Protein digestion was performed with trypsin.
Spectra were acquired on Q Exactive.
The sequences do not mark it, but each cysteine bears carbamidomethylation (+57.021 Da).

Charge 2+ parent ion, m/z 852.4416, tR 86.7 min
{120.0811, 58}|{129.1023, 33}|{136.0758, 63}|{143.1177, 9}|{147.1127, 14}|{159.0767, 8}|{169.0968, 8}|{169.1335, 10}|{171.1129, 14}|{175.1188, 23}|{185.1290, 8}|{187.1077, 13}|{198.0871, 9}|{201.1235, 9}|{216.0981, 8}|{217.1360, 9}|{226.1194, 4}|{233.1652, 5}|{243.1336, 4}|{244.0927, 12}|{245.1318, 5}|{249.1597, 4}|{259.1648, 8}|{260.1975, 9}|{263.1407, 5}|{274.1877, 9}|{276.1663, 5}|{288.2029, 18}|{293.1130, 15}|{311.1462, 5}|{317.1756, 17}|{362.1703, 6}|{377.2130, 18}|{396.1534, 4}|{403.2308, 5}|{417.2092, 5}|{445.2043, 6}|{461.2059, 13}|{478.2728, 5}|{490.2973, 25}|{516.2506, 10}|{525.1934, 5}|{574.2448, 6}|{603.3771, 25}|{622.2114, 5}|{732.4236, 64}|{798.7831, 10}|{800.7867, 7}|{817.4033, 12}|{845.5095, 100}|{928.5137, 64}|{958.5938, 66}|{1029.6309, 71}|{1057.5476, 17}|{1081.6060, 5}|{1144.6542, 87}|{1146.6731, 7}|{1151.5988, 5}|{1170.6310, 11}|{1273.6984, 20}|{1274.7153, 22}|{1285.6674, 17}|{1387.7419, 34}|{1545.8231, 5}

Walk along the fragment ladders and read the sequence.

For the precursor at m/z 852.4416 in charge state 2+, the neutral mass is 1702.869 Da.

y series, read from the C-terminus, beginning at water plus a proton (19.018):
y1 175.1188: +156.1010 = R
y2 276.1663: +101.0475 = T
y3 377.2130: +101.0467 = T
y4 490.2973: +113.0843 = L/I
y5 603.3771: +113.0798 = L/I
y6 732.4236: +129.0465 = E
y7 845.5095: +113.0859 = L/I
y8 958.5938: +113.0843 = L/I
y9 1029.6309: +71.0371 = A
y10 1144.6542: +115.0233 = D
y11 1273.6984: +129.0442 = E
y12 1387.7419: +114.0435 = N
y14 1545.8231: +158.0812 = a gap that could be A + S, or G + T
End of the y ladder to MH+: 158.05 = a gap that could be A + S, or G + T

b series (read from the N-terminus; start 1.007, a proton):
b2 159.0767: +158.0694 = a gap that could be A + S, or G + T
b3 216.0981: +57.0214 = G

Across the two ladders, b 216.0981 to the complement of y 1387.7419: 101.04 = T

What the steps support is <gap 158.0694>GTNEDALLELLTTR; they leave the rest open. L = Leu or Ile.

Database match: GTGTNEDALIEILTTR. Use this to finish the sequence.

158.0694 = GT (calculated 158.069)
Total: 1702.874 Da calculated, 1702.869 Da from the precursor.

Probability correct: 0.99
Fragment assignments: 845.5095 = y7, 1144.6542 = y10, 1029.6309 = y9, 958.5938 = y8, 732.4236 = y6, 1387.7419 = y12, 490.2973 = y4, 603.3771 = y5, 175.1188 = y1, 1273.6984 = y11, 377.2130 = y3, 244.0927 = int(NE), 198.0871 = b3-18, 185.1290 = int(AL), 216.0981 = b3, 159.0767 = b2, 1545.8231 = y14, 276.1663 = y2, 243.1336 = int(IE)
Another precursor seems to contribute: AVFVDLEPTVIDEVR, 2+, precursor 851.46. Ions: 171.1129 = b2, 274.1877 = y2, 403.2308 = y3, 928.5137 = y8, 1057.5476 = y9, 1170.6310 = y10, 1285.6674 = y11